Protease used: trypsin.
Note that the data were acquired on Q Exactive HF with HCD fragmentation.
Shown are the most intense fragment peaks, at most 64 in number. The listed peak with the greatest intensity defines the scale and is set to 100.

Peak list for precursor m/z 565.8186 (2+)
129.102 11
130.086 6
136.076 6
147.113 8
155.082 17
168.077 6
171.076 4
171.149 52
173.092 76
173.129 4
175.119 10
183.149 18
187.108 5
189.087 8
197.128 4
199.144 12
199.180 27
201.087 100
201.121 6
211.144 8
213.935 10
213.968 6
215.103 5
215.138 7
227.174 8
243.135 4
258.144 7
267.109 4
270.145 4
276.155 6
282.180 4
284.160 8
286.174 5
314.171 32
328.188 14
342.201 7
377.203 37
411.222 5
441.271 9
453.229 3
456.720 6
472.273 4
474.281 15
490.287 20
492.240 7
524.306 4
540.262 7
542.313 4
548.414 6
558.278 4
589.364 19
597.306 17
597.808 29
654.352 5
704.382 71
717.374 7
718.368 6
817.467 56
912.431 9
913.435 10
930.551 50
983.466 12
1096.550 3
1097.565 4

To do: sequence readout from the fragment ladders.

Converting the precursor at m/z 565.8186 (2+) to neutral mass gives 1129.623 Da.

y series from the C-terminal end, starting value H2O + H+ (19.018):
y1 147.113: +128.095 = K
y2 276.155: +129.042 = E
y3 377.203: +101.048 = T
y4 490.287: +113.084 = L/I
y6 704.382: +214.095 = possibly D + V
y7 817.467: +113.085 = L/I
y8 930.551: +113.084 = L/I
Difference between MH+ and the last y ion: 200.08 = possibly A + E, or C + P

The b series is read from the N-terminus and starts from a proton (1.007):
b2 201.087: +200.080 = possibly A + E, or C + P
b3 314.171: +113.084 = L/I

That gives {200.080}LL{214.095}LTEK; these steps do not settle the rest. Any L could be I.

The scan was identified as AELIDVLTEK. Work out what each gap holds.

Gap 200.080 -> AE (200.080)
Gap 214.095 -> DV (214.095)
Total: 1129.623 Da calculated, 1129.623 Da from the precursor.

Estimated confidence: very strong
Assigned peaks:
y1: 147.11
y2: 276.16
y3: 377.20
y4: 490.29
y6: 704.38
y7: 817.47
y8: 930.55
b2: 201.09
b3: 314.17
y1-H2O: 129.10
y1-NH3: 130.09
y2-H2O: 258.14
y4-H2O: 472.27
a2: 173.09
a3: 286.17
int(DV-CO): 187.11
int(LT-H2O): 197.13
int(LI-CO): 199.18
int(DV): 215.10
int(LT): 215.14
int(LI): 227.17
int(EL): 243.14
int(IDV): 328.19
int(LID): 342.20
int(LIDV): 441.27